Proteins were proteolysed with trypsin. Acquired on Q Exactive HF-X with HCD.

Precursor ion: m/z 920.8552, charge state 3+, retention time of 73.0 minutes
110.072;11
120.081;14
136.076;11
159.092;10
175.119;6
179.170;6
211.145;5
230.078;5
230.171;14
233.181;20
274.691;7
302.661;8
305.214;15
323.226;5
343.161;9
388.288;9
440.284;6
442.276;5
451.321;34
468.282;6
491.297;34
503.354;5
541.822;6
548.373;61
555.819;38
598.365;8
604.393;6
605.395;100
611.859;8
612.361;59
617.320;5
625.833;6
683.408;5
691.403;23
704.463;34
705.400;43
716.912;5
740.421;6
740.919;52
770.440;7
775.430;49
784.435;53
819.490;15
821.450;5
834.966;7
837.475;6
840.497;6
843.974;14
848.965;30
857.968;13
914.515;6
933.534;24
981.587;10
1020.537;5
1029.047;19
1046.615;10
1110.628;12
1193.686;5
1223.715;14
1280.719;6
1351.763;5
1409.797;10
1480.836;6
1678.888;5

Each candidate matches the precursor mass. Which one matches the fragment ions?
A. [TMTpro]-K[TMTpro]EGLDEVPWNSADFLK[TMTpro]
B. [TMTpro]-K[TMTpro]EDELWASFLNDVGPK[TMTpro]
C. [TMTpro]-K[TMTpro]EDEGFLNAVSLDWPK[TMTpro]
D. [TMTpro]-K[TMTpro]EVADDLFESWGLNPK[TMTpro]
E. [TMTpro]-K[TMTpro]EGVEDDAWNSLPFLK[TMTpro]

Choose B, [TMTpro]-K[TMTpro]EDELWASFLNDVGPK[TMTpro]. A count of matched b and y ions gives 4 for A, 25 for B, 7 for C, 3 for D and 1 for E.

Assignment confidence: 0.99
Matched peaks: 605.395 is y3, 548.373 is y2, 612.361 is b5²⁺, 784.435 is b8²⁺, 740.919 is b7²⁺, 775.430 is b8-H2O²⁺, 705.400 is b6²⁺, 555.819 is b4²⁺, 451.321 is y1, 491.297 is b3²⁺, 704.463 is y4, 848.965 is b9-H2O²⁺, 933.534 is y6, 1029.047 is b12²⁺, 819.490 is y5, 305.214 is tag ion, 120.081 is F immonium, 1223.715 is b5, 857.968 is b9²⁺, 1110.628 is b4, 981.587 is b3, 159.092 is W immonium, 1046.615 is y7, 1409.797 is b6, 343.161 is int(LND), 274.691 is y2²⁺, 914.515 is b10²⁺, 1280.719 is y9, 1480.836 is b7, 1351.763 is y10, 230.078 is int(ND), 1020.537 is b12-NH3²⁺, 1193.686 is y8